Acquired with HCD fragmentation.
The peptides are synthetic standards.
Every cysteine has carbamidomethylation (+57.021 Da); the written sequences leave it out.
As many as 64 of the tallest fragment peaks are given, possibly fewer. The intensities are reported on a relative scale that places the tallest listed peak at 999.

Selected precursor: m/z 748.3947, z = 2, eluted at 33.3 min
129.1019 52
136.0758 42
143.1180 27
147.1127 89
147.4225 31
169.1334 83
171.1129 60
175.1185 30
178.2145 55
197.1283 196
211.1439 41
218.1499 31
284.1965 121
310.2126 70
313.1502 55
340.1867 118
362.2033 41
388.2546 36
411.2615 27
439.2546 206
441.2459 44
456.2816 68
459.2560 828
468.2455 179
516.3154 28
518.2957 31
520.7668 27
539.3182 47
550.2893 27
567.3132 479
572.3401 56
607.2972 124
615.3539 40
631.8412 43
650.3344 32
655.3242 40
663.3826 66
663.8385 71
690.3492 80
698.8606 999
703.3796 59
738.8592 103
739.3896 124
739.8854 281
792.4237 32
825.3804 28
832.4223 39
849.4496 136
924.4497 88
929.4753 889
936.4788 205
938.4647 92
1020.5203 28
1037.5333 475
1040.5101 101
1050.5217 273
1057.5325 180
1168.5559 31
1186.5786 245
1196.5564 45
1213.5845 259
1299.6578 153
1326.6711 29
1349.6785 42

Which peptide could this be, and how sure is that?
VPLEQPEMIPSQK (very high)

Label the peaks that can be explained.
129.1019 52 y1-H2O
136.0758 42 n/a
143.1180 27 n/a
147.1127 89 y1
147.4225 31 n/a
169.1334 83 a2
171.1129 60 n/a
175.1185 30 n/a
178.2145 55 n/a
197.1283 196 b2
211.1439 41 internal-PL
218.1499 31 n/a
284.1965 121 n/a
310.2126 70 b3
313.1502 55 internal-PSQ
340.1867 118 internal-PLE
362.2033 41 y3
388.2546 36 n/a
411.2615 27 a4
439.2546 206 b4
441.2459 44 y4-H2O
456.2816 68 n/a
459.2560 828 y4
468.2455 179 internal-PLEQ
516.3154 28 n/a
518.2957 31 n/a
520.7668 27 n/a
539.3182 47 a5
550.2893 27 b5-NH3
567.3132 479 b5
572.3401 56 y5
607.2972 124 n/a
615.3539 40 n/a
631.8412 43 n/a
650.3344 32 y11²⁺
655.3242 40 n/a
663.3826 66 n/a
663.8385 71 n/a
690.3492 80 y12-NH3²⁺
698.8606 999 y12²⁺
703.3796 59 y6
738.8592 103 n/a
739.3896 124 precursor-H2O²⁺
739.8854 281 precursor-NH3²⁺
792.4237 32 n/a
825.3804 28 n/a
832.4223 39 y7
849.4496 136 n/a
924.4497 88 b8
929.4753 889 y8
936.4788 205 n/a
938.4647 92 n/a
1020.5203 28 n/a
1037.5333 475 b9
1040.5101 101 y9-NH3
1050.5217 273 n/a
1057.5325 180 y9
1168.5559 31 y10-H2O
1186.5786 245 y10
1196.5564 45 n/a
1213.5845 259 n/a
1299.6578 153 y11
1326.6711 29 n/a
1349.6785 42 b12

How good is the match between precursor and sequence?
The m/z calculates to 748.3949, so the error is -0.2 ppm.

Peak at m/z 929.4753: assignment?
For m/z 929.4753, the assignment is y8: the last 8 residues (PEMIPSQK), charge 1+.